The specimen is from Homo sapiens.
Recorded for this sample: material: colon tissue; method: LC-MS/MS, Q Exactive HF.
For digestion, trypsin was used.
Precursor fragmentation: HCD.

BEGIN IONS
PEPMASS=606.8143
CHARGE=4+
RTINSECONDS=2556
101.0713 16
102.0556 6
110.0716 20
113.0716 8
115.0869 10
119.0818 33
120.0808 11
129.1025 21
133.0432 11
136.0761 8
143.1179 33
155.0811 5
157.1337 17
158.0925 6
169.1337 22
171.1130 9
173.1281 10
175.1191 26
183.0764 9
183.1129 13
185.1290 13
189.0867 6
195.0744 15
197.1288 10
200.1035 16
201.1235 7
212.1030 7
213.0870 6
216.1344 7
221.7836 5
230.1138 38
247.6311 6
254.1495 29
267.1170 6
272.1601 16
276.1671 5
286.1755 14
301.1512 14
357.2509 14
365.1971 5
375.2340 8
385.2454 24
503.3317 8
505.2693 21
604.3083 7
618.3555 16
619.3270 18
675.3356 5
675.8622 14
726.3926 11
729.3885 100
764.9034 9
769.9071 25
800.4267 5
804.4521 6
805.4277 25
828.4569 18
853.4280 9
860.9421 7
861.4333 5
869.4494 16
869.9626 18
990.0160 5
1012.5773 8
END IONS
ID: TQAQ(+0.98)TRQASTLIDRPAPHFER (confidence 35%); TQAQTRQASTLIDRPAPHFER via the M+1 peak (confidence 35%); TQAQTRQ(+0.98)ASTLIDRPAPHFER (confidence 25%)
Protein match: Band 4.1-like protein 2 (EPB41L2, O43491)
Residues: 521-541
Protein's organism: Homo sapiens
Observed mass: 2423.228 Da
Peak annotations for the leading candidate:
| m/z | ion |
|---|---|
| 101.0713 | imm. Q |
| 102.0556 | imm. E |
| 110.0716 | imm. H |
| 120.0808 | imm. F |
| 158.0925 | y1-NH3 |
| 175.1191 | y1 |
| 212.1030 | b2-H2O |
| 213.0870 | b2-NH3 |
| 230.1138 | b2 |
| 301.1512 | b3 |
| 505.2693 | y8++ |
| 619.3270 | y10++ |
| 675.8622 | y11++ |
| 726.3926 | y12++ |
| 769.9071 | y13++ |
| 805.4277 | y14++ |
| 853.4280 | y7 |
| 860.9421 | y15-NH3++ |
| 869.4494 | y15++ |